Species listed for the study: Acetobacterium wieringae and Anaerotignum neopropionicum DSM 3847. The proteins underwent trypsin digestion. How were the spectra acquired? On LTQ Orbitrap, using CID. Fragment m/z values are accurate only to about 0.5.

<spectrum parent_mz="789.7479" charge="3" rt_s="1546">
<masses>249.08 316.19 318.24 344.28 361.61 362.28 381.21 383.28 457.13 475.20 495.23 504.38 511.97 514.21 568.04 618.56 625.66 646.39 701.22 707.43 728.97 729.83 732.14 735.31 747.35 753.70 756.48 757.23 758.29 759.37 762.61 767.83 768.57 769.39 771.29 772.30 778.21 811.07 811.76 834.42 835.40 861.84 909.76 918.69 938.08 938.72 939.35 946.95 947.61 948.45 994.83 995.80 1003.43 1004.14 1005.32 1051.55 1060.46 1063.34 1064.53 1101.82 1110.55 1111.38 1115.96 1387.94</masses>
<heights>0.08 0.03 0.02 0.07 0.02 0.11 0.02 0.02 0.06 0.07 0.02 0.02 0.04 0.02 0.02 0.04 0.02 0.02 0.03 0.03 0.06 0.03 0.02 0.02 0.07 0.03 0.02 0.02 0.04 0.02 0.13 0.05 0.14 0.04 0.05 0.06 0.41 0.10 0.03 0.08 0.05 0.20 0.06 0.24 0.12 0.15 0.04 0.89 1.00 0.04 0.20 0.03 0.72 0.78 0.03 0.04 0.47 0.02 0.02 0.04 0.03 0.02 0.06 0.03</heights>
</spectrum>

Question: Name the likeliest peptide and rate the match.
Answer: M[+15.9949]TLLGNTSANITATKPMTASTVK
Assignment confidence: high

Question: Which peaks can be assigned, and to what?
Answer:
- b2, 249.08
- b3, 362.28
- b4, 475.20
- b5-H2O, 514.21
- y11++, 568.04
- y12++, 618.56
- b6, 646.39
- y14++, 732.14
- b7, 747.35
- y16++, 811.07
- y17++, 861.84
- y18++, 918.69
- y19-H2O++, 938.08
- y19++, 946.95
- y20-H2O++ or y20-NH3++, 994.83
- y20++, 1003.43
- y21++, 1060.46
- y22++, 1110.55